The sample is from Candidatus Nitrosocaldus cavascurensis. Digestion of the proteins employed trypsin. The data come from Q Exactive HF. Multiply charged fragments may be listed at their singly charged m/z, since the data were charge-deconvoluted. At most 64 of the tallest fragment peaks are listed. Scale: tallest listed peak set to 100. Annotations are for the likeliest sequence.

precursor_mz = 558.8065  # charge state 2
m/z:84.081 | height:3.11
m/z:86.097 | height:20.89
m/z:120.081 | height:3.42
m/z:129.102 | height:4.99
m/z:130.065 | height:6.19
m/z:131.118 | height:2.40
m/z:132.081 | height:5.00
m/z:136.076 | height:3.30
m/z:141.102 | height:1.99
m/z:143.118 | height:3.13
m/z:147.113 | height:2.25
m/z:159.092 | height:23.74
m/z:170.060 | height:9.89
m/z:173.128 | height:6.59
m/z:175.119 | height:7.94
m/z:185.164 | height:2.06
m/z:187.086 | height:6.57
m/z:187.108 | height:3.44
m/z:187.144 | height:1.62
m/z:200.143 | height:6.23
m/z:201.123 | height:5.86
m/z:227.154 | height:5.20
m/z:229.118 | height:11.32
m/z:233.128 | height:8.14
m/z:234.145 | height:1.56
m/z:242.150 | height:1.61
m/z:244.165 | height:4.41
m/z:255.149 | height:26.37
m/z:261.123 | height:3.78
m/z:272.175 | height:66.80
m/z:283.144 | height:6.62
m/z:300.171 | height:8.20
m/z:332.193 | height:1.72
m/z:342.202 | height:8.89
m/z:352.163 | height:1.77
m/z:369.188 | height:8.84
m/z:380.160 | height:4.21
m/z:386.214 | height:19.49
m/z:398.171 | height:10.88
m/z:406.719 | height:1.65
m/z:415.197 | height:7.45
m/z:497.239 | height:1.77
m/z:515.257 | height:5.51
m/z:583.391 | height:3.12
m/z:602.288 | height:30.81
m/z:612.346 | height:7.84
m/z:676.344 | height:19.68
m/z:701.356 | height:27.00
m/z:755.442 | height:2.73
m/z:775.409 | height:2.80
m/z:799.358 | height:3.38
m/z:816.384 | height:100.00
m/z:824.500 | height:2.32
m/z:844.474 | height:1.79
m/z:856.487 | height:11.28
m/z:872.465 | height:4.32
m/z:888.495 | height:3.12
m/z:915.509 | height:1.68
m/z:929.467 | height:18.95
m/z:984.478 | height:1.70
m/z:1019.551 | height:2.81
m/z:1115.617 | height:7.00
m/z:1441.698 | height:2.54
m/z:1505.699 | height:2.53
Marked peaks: 175.119 y1 +R, 583.391 y5, 755.442 y7 +GD, 856.487 y8 +T, 1019.551 y9 +Y, 261.123 b2 +PY, 233.128 a2, 86.097 immonium L/I, 136.076 immonium Y
Suggested sequence: PYTGDVIPVR [0.70]
Neutral mass: 1115.598 Da